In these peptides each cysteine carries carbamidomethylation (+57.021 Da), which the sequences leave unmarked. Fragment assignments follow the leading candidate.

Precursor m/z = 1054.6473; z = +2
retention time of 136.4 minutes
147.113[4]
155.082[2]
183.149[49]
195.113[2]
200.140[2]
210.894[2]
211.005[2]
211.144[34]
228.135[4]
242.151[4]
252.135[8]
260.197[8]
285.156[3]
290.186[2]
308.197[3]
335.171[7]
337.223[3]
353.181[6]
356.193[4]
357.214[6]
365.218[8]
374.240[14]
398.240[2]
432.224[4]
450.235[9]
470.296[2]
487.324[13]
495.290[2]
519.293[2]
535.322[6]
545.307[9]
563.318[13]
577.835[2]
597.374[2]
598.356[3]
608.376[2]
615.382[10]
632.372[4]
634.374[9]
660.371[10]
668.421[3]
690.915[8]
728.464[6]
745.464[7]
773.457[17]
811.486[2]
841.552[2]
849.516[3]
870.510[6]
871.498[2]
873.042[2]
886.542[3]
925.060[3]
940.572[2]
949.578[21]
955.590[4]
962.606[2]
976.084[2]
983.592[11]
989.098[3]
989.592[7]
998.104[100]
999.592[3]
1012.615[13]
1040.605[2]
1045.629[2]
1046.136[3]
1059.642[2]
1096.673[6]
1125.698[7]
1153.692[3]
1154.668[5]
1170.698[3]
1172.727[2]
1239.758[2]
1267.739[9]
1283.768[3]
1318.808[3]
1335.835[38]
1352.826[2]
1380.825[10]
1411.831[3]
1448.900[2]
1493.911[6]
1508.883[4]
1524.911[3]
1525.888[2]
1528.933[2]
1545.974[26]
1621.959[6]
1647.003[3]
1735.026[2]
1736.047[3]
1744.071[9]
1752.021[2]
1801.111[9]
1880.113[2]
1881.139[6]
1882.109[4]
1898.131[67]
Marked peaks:
| m/z | ion |
|---|---|
| 147.11 | y1 +K |
| 260.20 | y2 +L |
| 374.24 | y3 +N |
| 487.32 | y4 +L |
| 615.38 | y5 +Q |
| 728.46 | y6 +L |
| 841.55 | y7 +L |
| 955.59 | y8 +N |
| 1012.62 | y9 +G |
| 1125.70 | y10 +I |
| 1335.84 | y12 +PI |
| 668.42 | y12(2+) |
| 1545.97 | y14 +PL |
| 1744.07 | y16 +PT |
| 1898.13 | y18 +PG |
| 949.58 | y18(2+) |
| 998.10 | y19(2+) +P |
| 211.14 | b2 +LP |
| 308.20 | b3 +P |
| 365.22 | b4 +G |
| 563.32 | b6 +PT |
| 660.37 | b7 +P |
| 773.46 | b8 +L |
| 870.51 | b9 +P |
| 983.59 | b10 +I |
| 1096.67 | b11 +I |
| 1153.69 | b12 +G |
| 1267.74 | b13 +N |
| 1380.83 | b14 +L |
| 1493.91 | b15 +L |
| 1621.96 | b16 +Q |
| 357.21 | y3-17 |
| 470.30 | y4-17 |
| 598.36 | y5-17 |
| 1318.81 | y12-17 |
| 1528.93 | y14-17 |
| 940.57 | y18-18(2+) |
| 989.10 | y19-18(2+) |
| 989.59 | y19-17(2+) |
| 290.19 | b3-18 |
| 545.31 | b6-18 |
| 183.15 | a2 |
| 337.22 | a4 |
| 535.32 | a6 |
| 632.37 | a7 |
| 745.46 | a8 |
| 1352.83 | a14 |
| 1046.14 | parent-17(2+) |
| 155.08 | internal-PG |
| 195.11 | internal-PP |
| 200.14 | internal-NL-28 |
| 228.14 | internal-NL |
| 242.15 | internal-LQ |
| 252.14 | internal-PPG |
| 285.16 | internal-IGN |
| 353.18 | internal-PGPT |
| 356.19 | internal-QLN |
| 398.24 | internal-IIGN |
| 450.24 | internal-PPGPT |
| 495.29 | internal-PIIGN |
| 608.38 | internal-PIIGNL |
Best match: LPPGPTPLPIIGNLLQLNLK
Confidence: high
Chemical formula: C100H170N24O25; Monoisotopic mass: 2107.2769 Da; Precursor mass error: +1.5 ppm; Explained intensity: 84%; Backbone bonds with an ion: 18 of 19; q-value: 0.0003; Measured neutral mass: 2107.280 Da; Stretches of unproven order: P5-T6

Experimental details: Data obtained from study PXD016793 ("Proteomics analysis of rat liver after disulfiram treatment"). The sample was sourced from Rattus norvegicus. Experimental condition: strain: Sprague-Dawley; material: liver; treatment: none (standard diet alone); dose: 0 mg/kg body weight; medium: standard diet; time: 12 weeks. The protein sample was treated with trypsin for digestion. Tandem mass spectra were obtained on Q Exactive by means of HCD fragmentation.